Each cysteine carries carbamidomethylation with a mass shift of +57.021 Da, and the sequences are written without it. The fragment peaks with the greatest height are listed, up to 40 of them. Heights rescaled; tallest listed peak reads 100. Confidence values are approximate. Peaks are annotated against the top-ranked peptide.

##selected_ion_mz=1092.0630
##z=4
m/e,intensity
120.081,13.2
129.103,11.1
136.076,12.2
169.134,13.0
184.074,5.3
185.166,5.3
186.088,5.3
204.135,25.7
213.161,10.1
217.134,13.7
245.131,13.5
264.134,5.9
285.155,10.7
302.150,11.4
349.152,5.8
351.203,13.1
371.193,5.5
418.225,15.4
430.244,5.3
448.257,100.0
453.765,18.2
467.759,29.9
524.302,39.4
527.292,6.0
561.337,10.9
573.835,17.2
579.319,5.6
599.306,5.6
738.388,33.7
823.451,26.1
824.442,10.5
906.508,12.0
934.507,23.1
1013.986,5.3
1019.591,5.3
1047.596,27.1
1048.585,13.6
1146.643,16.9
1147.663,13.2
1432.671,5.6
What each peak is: y2+ +GK at 204.135, y3+ +F at 351.203, y4+ +P at 448.257, y5+ +I at 561.337, y18++ at 1013.986, b5+ at 527.292, b7+ +PN at 738.388, b8++ +P at 418.225, b9+ +V at 934.507, b9++ at 467.759, b10+ +I at 1047.596, b10++ at 524.302, b11++ +V at 573.835, y1-H2O+ at 129.103, y4-H2O+ at 430.244, int(VI-CO) at 185.166, int(GQ) at 186.088, int(VI) at 213.161, int(GQV) at 285.155, int(PFG) at 302.150, int(YGQ) at 349.152, imm(F) at 120.081, imm(Y) at 136.076
Sequence: AAIRDPNPVIVLENELM(ox)YGQVFPMSEAAQKDDFVIPFGK, likely; alternatively AAIRDPNPVIVLENELMYGQVFPM(ox)SEAAQKDDFVIPFGK, long shot
Source protein: Pyruvate dehydrogenase E1 component subunit beta (ace-3, Q1K937)
Position in protein: 208-246
Species: Neurospora crassa
Neutral mass: 4364.223 Da

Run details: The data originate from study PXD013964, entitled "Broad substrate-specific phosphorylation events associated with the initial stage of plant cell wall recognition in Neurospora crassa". The sample under study is from Neurospora crassa. Sample details: strain: FGSC 2489; genotype: wild type; medium: Vogel's salts, pre-grown on 2% sucrose; treatment: D-galacturonic acid + L-rhamnose; dose: 1 mM each; time: 2 minute. Proteolysis: trypsin. The spectra were recorded on Q Exactive.